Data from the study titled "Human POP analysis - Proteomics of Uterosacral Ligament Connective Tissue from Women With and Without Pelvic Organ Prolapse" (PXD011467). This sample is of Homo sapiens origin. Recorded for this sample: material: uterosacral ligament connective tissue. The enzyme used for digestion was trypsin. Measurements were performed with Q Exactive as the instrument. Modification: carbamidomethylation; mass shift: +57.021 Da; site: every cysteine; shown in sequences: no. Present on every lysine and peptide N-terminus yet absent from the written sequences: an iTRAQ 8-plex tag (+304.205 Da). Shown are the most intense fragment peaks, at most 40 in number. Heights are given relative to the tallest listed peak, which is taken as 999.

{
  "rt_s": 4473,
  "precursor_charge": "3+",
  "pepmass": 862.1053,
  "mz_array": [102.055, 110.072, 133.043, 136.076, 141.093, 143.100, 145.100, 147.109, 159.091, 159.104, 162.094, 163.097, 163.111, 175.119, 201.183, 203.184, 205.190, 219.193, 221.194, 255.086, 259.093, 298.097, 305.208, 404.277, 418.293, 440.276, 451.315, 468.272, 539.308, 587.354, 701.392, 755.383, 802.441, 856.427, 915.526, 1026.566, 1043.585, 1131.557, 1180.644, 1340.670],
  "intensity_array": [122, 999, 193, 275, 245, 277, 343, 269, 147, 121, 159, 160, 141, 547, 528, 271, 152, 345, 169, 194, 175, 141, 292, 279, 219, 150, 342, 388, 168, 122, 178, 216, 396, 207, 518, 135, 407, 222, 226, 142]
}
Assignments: 175.119 y1+, 587.354 y5+, 701.392 y6+, 802.441 y7+, 915.526 y8+, 1043.585 y9+, 1180.644 y10+, 1340.670 y11+, 468.272 b1+, 539.308 b2+, 755.383 b4+, 856.427 b5+, 1131.557 b8+, 1026.566 y9-NH3+, 440.276 a1+, 298.097 internal-CH, 102.055 immonium E, 110.072 immonium H, 133.043 immonium C(cam), 136.076 immonium Y
Candidate sequences:
  YATDTFAGLCHQLTNALVER: 99%
Modified residues: only the fixed ones; Error: -4.5 ppm; Explained intensity: 54%; Taxon: Homo sapiens; Neutral mass: 2583.294 Da; Order not shown by the fragments: T3-D4, F6-G8, A16-E19